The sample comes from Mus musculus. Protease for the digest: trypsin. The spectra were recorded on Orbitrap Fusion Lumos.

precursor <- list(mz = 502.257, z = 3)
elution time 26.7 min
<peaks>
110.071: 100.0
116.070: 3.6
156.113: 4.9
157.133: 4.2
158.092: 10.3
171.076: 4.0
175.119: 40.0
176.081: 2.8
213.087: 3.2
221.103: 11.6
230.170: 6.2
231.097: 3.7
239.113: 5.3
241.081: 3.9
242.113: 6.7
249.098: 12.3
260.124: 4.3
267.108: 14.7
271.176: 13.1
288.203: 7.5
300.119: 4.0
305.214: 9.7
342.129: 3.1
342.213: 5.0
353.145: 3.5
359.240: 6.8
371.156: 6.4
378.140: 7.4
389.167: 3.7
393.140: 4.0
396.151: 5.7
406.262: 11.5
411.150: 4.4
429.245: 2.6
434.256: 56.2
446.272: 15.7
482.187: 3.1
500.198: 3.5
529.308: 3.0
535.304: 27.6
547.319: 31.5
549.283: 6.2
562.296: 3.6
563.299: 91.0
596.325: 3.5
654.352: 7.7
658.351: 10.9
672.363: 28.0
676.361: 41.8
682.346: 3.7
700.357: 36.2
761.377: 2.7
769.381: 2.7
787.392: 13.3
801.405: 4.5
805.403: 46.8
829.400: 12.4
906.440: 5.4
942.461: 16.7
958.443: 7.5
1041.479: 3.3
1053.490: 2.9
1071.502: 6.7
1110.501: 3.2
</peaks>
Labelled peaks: 175.119 -> y1 +R | 288.203 -> y2 +I | 359.240 -> y3 +A | 446.272 -> y4 +S | 547.319 -> y5 +T | 676.361 -> y6 +E | 805.403 -> y7 +E | 942.461 -> y8 +H | 1071.502 -> y9 +E | 434.256 -> b1 +[TMTpro]-E | 563.299 -> b2 +E | 700.357 -> b3 +H | 829.400 -> b4 +E | 958.443 -> b5 +E | 158.092 -> y1-NH3 | 271.176 -> y2-NH3 | 342.213 -> y3-NH3 | 429.245 -> y4-NH3 | 529.308 -> y5-H2O | 658.351 -> y6-H2O | 787.392 -> y7-H2O | 1053.490 -> y9-H2O | 682.346 -> b3-H2O | 1041.479 -> b6-H2O | 406.262 -> a1 | 535.304 -> a2 | 672.363 -> a3 | 801.405 -> a4 | 213.087 -> internal ET-H2O | 231.097 -> internal ET | 239.113 -> internal EH-CO | 242.113 -> internal TSA-H2O | 249.098 -> internal EH-H2O | 260.124 -> internal TSA | 267.108 -> internal EH | 378.140 -> internal EHE-H2O | 389.167 -> internal ETSA | 396.151 -> internal EHE | 110.071 -> imm H | 305.214 -> intact tag
Potential peptides: {"[TMTpro]-EEHEETSAIR": "99%"}
Monoisotopic mass: 1503.7490 Da | Explained intensity: 87% | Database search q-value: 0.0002 | Protein match: SEC24 homolog D, COPII coat complex component (Sec24d, Q6NXL1) | Stretches of unproven order: none